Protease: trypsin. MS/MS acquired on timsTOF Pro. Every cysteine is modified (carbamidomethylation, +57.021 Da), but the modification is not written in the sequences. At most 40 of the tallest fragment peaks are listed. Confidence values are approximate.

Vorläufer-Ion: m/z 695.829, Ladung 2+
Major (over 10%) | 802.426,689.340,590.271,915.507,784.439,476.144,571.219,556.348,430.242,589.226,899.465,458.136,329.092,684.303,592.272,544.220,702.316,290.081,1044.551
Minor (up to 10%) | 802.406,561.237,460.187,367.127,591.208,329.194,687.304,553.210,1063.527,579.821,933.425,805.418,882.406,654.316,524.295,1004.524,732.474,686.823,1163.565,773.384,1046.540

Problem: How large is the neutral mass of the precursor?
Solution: 1389.643 Da = 2 × (m/z − 1.00728).

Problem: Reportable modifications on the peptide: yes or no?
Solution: No, nothing to report.

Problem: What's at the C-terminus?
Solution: It is arginine (R).

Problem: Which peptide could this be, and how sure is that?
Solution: EGCEILVCTPGR
Conf.: very high

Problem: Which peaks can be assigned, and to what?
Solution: internal CE (290.08); b3-H2O (329.09); y3 (329.19); y4 (430.24); b4-H2O (458.14); internal GCEI (460.19); b4 (476.14); a5 (561.24); b5-H2O (571.22); b5 (589.23); y5 (590.27); b6-H2O (684.30); precursor-H2O^2+ (686.82); y6 (689.34); b6 (702.32); y7 (802.43); y8 (915.51); y9 (1044.55)

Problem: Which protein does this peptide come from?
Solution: RNA helicase (EDS130_LOCUS11211, A0A814BPG3, Adineta ricciae), residues 376 to 387; it is shared, with other genes numbering 11.